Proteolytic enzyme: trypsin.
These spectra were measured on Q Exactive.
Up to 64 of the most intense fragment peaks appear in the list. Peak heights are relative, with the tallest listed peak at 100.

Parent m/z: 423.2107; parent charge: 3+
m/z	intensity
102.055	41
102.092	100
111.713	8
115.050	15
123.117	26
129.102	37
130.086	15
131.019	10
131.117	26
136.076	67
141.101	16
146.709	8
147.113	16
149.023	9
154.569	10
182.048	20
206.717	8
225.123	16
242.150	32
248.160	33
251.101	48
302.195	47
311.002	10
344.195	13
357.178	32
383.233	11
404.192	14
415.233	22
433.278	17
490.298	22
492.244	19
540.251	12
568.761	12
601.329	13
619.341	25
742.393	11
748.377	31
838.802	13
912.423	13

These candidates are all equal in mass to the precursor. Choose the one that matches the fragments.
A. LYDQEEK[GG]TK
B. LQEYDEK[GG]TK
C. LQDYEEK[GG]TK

(C)
Matched b and y ions per candidate: 5 for A, 5 for B and 7 for C.

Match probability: 99%
Labelled peaks:
147.113,y1
248.160,y2
490.298,y3
619.341,y4
748.377,y5
242.150,b2
357.178,b3
129.102,y1-18
130.086,y1-17
601.329,y4-18
568.761,y8-18^2
225.123,b2-17
102.055,imm E
136.076,imm Y